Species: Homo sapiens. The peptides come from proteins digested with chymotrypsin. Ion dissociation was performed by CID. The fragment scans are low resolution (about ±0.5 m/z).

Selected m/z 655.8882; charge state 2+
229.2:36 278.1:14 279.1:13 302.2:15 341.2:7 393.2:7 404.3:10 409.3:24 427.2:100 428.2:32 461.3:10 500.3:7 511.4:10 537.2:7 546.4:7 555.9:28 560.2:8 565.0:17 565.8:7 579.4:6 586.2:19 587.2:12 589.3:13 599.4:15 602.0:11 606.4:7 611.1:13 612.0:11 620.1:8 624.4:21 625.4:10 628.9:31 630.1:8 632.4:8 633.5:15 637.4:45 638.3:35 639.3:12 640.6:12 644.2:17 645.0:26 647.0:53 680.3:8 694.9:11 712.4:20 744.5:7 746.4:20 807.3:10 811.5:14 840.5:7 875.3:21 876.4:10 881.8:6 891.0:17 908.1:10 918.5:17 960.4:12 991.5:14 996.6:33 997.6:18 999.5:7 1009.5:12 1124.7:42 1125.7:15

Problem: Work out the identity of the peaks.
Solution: y7+ (712.4), y8+ +V (811.5), y10+ +GE (997.6), y11++ +L (555.9), b5+ (500.3), b8+ +VIK (840.5), b10+ +GV (996.6), b11+ +K (1124.7), y6+ or b6+ (599.4), precursor-H2O++ (647.0), b11+ iso1 (1125.7)

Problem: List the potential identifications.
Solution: AELGEVIKGVKPA
Certainty: very strong, 99%
Close rivals: none found

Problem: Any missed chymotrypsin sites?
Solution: The count is 1, after L3.